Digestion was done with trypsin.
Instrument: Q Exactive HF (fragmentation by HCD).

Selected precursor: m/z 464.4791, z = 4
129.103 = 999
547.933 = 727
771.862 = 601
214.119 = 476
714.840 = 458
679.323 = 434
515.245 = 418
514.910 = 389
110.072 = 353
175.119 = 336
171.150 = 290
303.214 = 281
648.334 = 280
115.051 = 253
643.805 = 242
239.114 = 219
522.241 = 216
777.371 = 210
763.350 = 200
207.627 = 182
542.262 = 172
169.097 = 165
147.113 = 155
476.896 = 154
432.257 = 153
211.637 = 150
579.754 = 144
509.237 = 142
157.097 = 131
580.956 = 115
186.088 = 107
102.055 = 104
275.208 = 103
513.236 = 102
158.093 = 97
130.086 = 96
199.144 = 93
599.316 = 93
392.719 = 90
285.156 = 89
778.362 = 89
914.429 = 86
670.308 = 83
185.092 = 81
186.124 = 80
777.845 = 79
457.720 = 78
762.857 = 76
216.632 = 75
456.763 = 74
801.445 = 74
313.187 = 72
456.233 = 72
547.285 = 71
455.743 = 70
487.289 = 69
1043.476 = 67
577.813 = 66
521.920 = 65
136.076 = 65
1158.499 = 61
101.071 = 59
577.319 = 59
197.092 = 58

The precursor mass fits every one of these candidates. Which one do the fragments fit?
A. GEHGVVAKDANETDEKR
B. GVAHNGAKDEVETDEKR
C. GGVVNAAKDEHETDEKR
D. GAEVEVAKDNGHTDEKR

GGVVNAAKDEHETDEKR, choice C. Compare the matched b and y ions: 7 for A, 8 for B, 24 for C and 7 for D.

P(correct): 0.99
Marked peaks: 102.055 E immonium, 110.072 H immonium, 115.051 b2, 129.103 int GV-CO, 157.097 int GV, 158.093 y1-NH3, 171.150 int VV-CO, 175.119 y1, 186.088 int NA, 186.124 a3, 199.144 int VV, 207.627 y3-H2O++, 214.119 b3, 216.632 y3++, 285.156 int VNA, 303.214 y2, 313.187 b4, 432.257 y3, 457.720 y7++, 476.896 y12+++, 513.236 y8-H2O++, 514.910 y13+++, 515.245 y13+++ isotope, 522.241 y8++, 547.285 y4, 547.933 y14+++, 579.754 y9++, 580.956 y15+++, 643.805 y10++, 648.334 y5, 679.323 y11++, 714.840 y12++, 762.857 y13-H2O++, 763.350 y13-NH3++, 771.862 y13++, 777.371 y6, 914.429 y7, 1043.476 y8, 1158.499 y9